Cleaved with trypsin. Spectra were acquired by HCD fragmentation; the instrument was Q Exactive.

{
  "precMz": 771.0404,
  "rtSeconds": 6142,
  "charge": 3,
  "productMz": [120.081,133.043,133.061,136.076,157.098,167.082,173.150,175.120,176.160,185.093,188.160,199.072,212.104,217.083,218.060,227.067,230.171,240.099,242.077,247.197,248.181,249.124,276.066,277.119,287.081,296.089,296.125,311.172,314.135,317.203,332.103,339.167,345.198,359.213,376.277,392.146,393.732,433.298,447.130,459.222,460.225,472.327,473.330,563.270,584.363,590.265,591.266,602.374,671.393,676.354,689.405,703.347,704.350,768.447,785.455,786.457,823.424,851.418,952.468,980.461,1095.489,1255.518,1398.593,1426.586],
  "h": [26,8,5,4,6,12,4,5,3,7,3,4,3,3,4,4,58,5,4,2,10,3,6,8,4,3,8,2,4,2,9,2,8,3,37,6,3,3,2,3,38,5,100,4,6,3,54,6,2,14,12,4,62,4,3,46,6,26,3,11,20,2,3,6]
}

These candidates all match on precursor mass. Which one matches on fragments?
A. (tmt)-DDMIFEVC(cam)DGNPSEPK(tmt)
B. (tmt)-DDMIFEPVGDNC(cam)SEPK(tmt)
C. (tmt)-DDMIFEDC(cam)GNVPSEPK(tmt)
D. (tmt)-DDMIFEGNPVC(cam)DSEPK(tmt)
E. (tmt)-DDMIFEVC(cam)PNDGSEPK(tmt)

Option: C; peptide: (tmt)-DDMIFEDC(cam)GNVPSEPK(tmt). b and y ions matched to peaks: 12 for A, 10 for B, 15 for C, 10 for D and 10 for E.

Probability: 99%
Ions assigned:
| m/z | ion |
|---|---|
| 376.277 | y1 |
| 473.330 | y2 |
| 602.374 | y3 |
| 689.405 | y4 |
| 786.457 | y5 |
| 393.732 | y5(2+) |
| 345.198 | b1 |
| 460.225 | b2 |
| 591.266 | b3 |
| 704.350 | b4 |
| 851.418 | b5 |
| 980.461 | b6 |
| 1095.489 | b7 |
| 1255.518 | b8 |
| 1426.586 | b10 |
| 584.363 | y3-18 |
| 671.393 | y4-18 |
| 768.447 | y5-18 |
| 317.203 | a1 |
| 563.270 | a3 |
| 676.354 | a4 |
| 823.424 | a5 |
| 952.468 | a6 |
| 1398.593 | a10 |
| 157.098 | int. PS-28 |
| 167.082 | int. PS-18 |
| 185.093 | int. PS |
| 199.072 | int. SE-18 |
| 217.083 | int. SE |
| 218.060 | int. C(cam)G |
| 249.124 | int. FE-28 |
| 276.066 | int. DC(cam) |
| 277.119 | int. FE |
| 296.125 | int. PSE-18 |
| 311.172 | int. NVP |
| 314.135 | int. PSE |
| 332.103 | int. C(cam)GN |
| 392.146 | int. FED |
| 447.130 | int. DC(cam)GN |
| 120.081 | imm F |
| 133.043 | imm C(cam) |
| 230.171 | intact tag |